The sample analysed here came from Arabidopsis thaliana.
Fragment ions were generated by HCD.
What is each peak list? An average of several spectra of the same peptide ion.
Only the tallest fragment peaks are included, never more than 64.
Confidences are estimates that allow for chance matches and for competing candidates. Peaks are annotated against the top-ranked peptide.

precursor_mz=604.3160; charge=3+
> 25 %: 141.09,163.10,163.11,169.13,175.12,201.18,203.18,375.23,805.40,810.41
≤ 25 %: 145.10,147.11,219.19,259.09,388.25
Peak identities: {"y(1)": 175.12, "y(3)": 375.23, "y(7)": 805.40, "b(5)": 810.41}
Best candidate: [iTRAQ8plex]-TTSTDPVSDIDVTR
Reliability: very likely
PTMs: an iTRAQ 8-plex tag on the N-terminus; Calculated mass: 1809.9263 Da; Backbone bonds with an ion: 4 of 13; Protein's organism: Arabidopsis thaliana; Order taken from the database: T1-D5, P6-V7, S8-D11, V12-T13